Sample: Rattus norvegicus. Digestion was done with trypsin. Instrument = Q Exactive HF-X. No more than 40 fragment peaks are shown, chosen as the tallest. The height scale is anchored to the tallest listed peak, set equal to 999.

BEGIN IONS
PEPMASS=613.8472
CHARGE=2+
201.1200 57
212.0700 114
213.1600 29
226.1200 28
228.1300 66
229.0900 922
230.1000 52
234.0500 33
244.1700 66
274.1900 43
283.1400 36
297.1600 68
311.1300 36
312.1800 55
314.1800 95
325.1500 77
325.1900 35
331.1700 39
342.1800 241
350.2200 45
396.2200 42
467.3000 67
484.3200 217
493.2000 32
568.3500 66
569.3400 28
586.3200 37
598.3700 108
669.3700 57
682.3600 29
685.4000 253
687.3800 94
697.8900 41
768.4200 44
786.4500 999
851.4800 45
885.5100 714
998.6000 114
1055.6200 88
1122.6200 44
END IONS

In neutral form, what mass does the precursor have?
A neutral mass of 1225.680 Da follows from (m/z − 1.00728) × 2.

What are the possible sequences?
NGGLVTSNPLRV
Probability: 99%

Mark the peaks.
b3-NH3 = 212.0700, int(LV) = 213.1600, b3 = 229.0900, y2 = 274.1900, a4 = 314.1800, b4-NH3 = 325.1500, int(NPL) = 325.1900, b4 = 342.1800, y4-NH3 = 467.3000, y4 = 484.3200, y5 = 598.3700, y6 = 685.4000, y7 = 786.4500, y8 = 885.5100, y9 = 998.6000, y10 = 1055.6200

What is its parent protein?
Very long-chain specific acyl-CoA dehydrogenase, mitochondrial (Acadvl, P45953), residues 644 to 655.

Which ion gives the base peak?
The peak at m/z 786.4500 is y7: the last 7 residues (TSNPLRV), charge 1+.